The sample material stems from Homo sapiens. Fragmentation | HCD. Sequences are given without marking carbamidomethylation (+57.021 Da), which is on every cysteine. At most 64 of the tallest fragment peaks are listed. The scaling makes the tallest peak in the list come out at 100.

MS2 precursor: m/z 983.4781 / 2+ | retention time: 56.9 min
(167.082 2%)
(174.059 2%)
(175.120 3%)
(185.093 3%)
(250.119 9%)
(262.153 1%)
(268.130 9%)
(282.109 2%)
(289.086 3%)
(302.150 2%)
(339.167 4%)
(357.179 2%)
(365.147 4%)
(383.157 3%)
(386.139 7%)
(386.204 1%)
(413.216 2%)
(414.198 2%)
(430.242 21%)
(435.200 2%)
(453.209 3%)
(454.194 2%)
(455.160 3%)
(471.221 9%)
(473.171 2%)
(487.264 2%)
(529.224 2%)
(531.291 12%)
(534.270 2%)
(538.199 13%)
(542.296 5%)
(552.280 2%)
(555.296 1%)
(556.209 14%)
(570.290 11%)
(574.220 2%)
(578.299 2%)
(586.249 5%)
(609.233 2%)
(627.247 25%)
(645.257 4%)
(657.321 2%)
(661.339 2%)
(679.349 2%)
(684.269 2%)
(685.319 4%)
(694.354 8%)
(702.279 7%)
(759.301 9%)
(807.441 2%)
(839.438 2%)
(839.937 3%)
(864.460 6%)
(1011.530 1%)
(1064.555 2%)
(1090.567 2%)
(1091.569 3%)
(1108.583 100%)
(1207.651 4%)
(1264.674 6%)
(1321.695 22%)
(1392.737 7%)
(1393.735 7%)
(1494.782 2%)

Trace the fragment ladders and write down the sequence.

Taking the precursor at m/z 983.4781 with its charge of 2+, we get a neutral mass of 1964.942 Da.

y ladder as read from the C-terminus, with water plus a proton (19.018) as the base:
y1 175.120: +156.102 = R
y2 262.153: +87.033 = S
y4 430.242: +168.089 = maybe A + P; order not shown
y5 531.291: +101.049 = T
y6 694.354: +163.063 = Y
y7 807.441: +113.087 = L/I
y8 864.460: +57.019 = G
y9 1011.530: +147.070 = F
y10 1108.583: +97.053 = P
y11 1207.651: +99.068 = V
y12 1264.674: +57.023 = G
y13 1321.695: +57.021 = G
y14 1392.737: +71.042 = A
Delta mass, final y ion to intact peptide (MH+): 573.21 = an unassigned stretch

b-ion ladder, read starting at the N-terminus, from a single proton (1.007):
b1 174.059: +173.052 = M with the terminal +42.01
b2 289.086: +115.027 = D
b3 386.139: +97.053 = P
b4 473.171: +87.032 = S
b5 574.220: +101.049 = T
b6 645.257: +71.037 = A
b7 702.279: +57.022 = G
b8 759.301: +57.022 = G

From these steps alone: [Acetyl]-MDPSTAGGVPFGLYT<gap 168.089>SR. Each L may be isoleucine.

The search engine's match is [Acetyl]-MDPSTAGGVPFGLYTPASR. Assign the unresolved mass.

PA accounts for the 168.089 gap (calc. 168.090).
The whole peptide comes to 1964.930 Da, against 1964.942 measured.

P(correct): 99%
Fragment matches: 167.082 int PS-H2O, 174.059 b1, 175.120 y1, 185.093 int PS, 262.153 y2, 289.086 b2, 302.150 int PFG, 357.179 int PSTA, 386.139 b3, 413.216 y4-NH3, 414.198 int PSTAG, 430.242 y4, 455.160 b4-H2O, 471.221 int PSTAGG, 473.171 b4, 531.291 y5, 556.209 b5-H2O, 574.220 b5, 578.299 int PFGLY, 627.247 b6-H2O, 645.257 b6, 679.349 int PFGLYT, 684.269 b7-H2O, 694.354 y6, 702.279 b7, 759.301 b8, 807.441 y7, 839.438 y17 2+, 839.937 y17 2+ isotope, 864.460 y8, 1011.530 y9, 1090.567 y10-H2O, 1108.583 y10, 1207.651 y11, 1264.674 y12, 1321.695 y13, 1392.737 y14, 1393.735 y14 isotope